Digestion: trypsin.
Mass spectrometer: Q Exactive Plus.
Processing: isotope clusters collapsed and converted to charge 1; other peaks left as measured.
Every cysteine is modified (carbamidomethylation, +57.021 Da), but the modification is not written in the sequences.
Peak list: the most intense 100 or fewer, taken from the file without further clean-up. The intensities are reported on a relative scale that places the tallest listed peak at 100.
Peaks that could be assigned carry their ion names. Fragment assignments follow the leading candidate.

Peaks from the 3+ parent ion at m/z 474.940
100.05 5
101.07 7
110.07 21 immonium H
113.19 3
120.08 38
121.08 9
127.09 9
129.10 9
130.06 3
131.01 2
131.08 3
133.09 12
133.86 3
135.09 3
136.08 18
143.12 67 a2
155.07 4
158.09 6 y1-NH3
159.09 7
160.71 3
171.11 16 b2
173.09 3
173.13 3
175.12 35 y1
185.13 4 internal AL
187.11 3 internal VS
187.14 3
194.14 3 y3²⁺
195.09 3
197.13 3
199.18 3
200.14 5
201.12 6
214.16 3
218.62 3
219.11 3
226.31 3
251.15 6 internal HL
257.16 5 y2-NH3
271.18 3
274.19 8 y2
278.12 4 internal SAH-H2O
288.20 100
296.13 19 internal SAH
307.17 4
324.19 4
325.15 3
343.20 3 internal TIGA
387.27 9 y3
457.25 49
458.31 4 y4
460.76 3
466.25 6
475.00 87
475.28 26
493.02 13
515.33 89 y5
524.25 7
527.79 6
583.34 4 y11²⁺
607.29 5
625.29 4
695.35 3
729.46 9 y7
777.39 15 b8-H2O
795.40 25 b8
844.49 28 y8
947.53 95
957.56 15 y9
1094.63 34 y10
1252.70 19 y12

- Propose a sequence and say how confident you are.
  AVSAHLDTIGALVR
Match confidence: firm, 99%